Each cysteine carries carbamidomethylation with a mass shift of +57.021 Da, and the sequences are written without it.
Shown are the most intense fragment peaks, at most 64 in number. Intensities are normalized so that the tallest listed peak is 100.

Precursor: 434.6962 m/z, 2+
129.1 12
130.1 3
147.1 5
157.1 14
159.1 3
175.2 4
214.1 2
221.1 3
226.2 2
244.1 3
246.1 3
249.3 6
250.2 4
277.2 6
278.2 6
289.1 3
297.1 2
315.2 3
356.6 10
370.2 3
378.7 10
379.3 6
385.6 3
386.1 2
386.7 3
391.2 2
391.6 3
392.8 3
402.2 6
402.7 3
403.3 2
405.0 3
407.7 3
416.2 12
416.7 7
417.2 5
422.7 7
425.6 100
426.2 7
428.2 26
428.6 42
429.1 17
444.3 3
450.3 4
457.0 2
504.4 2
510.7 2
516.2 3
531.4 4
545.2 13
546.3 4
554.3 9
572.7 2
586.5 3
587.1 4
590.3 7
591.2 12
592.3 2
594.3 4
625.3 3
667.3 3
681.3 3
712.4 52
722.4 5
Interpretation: GVSAEM[+15.9949]MK
Assignment confidence: very strong
Elemental formula: C34H61N9O13S2
Calculated monoisotopic mass: 867.3830 Da
Explained intensity: 48%
Backbone bonds with an ion: 6 of 7
Protein match: Triosephosphate isomerase (AB1Y20_005136, A0AB34J5P9)
Residues: 184-191
Organism: Prymnesium parvum
Observed mass: 867.378 Da
Residues whose order the peaks leave open: G1-V2
Assignments: 129.1 (a2 or y1-18) | 147.1 (y1) | 157.1 (b2) | 226.2 (b3-18) | 244.1 (b3) | 297.1 (b4-18) | 315.2 (b4) | 356.6 (y6(2+)) | 416.2 (a5) | 425.6 (precursor-18(2+)) | 444.3 (b5) | 554.3 (y4) | 591.2 (b6) | 592.3 (b6 13C) | 625.3 (y5) | 712.4 (y6) | 722.4 (b7)

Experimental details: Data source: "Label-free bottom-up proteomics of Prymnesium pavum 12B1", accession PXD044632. The sample derives from Prymnesium parvum. Lyophilized cells lysed in urea/SDS buffer, sonicated, reduced (DTT), alkylated (IAA), trypsin digested; nanoLC C18 (150 mm) 183-min gradient, Orbitrap Fusion positive mode, data-dependent HCD with ion-trap MS2. The digest was prepared with trypsin. MS/MS on Orbitrap Fusion, fragmentation by CID. MS2 resolution: low (0.5 m/z tolerance).